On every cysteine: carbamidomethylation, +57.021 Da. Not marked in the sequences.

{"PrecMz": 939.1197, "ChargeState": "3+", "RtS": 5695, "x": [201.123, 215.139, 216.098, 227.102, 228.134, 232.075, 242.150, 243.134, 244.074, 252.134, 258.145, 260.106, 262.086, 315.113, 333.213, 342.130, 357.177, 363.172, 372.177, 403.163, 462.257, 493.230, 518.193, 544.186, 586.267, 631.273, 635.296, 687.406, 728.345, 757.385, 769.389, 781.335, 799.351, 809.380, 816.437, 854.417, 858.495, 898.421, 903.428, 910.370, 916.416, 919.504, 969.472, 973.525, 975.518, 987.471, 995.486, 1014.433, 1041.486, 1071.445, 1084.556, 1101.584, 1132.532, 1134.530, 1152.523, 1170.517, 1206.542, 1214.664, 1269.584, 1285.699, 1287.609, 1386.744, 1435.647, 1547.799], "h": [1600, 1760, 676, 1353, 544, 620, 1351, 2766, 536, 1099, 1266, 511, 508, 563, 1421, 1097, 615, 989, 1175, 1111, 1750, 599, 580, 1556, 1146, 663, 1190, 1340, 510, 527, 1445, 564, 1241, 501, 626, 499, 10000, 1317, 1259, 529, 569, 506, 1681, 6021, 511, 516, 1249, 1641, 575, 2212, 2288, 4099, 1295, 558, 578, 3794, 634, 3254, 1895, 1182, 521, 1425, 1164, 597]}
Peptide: LEEPEDSDVGVVCTALQDPSLVESVK - confident
Modified residues: only the fixed ones
Chemical formula: C119H195N29O47S
Precursor mass error: -3.8 ppm
Share of listed intensity explained: 64%
Protein: Kinase, NEK (GL50803_0011390, A8BH18)
Residues: 483-508
Measured neutral mass: 2814.337 Da
Order not shown by the fragments: L1-E2, P4-V9, P19-V22, S24-K26
Assignments:
* 201.123 = internal SL
* 215.139 = a2
* 227.102 = internal EP
* 242.150 = internal LQ
* 243.134 = b2
* 244.074 = internal CT-H2O
* 260.106 = internal VC
* 262.086 = internal CT
* 333.213 = y3
* 342.130 = internal PED
* 357.177 = internal LQD
* 372.177 = b3
* 462.257 = y4
* 544.186 = internal PEDSD
* 858.495 = y8
* 973.525 = y9
* 1014.433 = b9
* 1071.445 = b10
* 1084.556 = y10-NH3
* 1101.584 = y10
* 1152.523 = b11-H2O
* 1170.517 = b11
* 1214.664 = y11
* 1269.584 = b12
* 1285.699 = y12
* 1386.744 = y13

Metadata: Derived from Giardia lamblia ATCC 50803. Sample details: material: trophozoite cells; medium: TYI-S-33; strain: WB-C6; genotype: parental, metronidazole sensitive. Digestion enzyme: trypsin. The instrument in this experiment was Q Exactive Plus; ions were fragmented by HCD.